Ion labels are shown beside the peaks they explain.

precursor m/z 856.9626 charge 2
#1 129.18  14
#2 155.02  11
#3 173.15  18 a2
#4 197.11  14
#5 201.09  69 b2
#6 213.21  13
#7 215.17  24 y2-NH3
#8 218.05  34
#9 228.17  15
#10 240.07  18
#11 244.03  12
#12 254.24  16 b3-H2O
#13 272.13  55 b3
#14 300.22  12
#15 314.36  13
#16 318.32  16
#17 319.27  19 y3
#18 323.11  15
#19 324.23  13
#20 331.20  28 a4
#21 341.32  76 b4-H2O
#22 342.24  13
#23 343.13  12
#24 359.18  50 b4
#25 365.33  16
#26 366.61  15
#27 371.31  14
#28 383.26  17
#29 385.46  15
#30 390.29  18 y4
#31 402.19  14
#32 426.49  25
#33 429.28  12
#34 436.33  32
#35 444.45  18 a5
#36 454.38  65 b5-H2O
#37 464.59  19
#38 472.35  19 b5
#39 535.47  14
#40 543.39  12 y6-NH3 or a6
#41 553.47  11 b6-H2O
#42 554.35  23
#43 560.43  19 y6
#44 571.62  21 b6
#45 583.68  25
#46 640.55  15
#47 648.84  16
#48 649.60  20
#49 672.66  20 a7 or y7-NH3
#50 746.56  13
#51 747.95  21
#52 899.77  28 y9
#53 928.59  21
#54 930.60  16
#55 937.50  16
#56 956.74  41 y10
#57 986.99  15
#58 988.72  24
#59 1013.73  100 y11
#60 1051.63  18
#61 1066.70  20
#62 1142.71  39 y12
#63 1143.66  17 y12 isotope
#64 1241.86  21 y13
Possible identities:
1) SLASIVEGGPLEAVASGR [99%]
Modified residues: none; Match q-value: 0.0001; Source protein: Uncharacterized protein (TK0001_0789, A0A2N9AJ76); Organism: Methylorubrum extorquens; Neutral mass: 1711.911 Da

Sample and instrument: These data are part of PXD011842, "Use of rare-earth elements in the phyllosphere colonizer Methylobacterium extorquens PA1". Sampled organism(s): Methylorubrum extorquens PA1. Recorded for this sample: strain: PA1; material: bacterial cells. Protease: trypsin. The peptide ions were fragmented by HCD; the mass spectrometer was Orbitrap Fusion. Fragment tolerance: 0.5 m/z.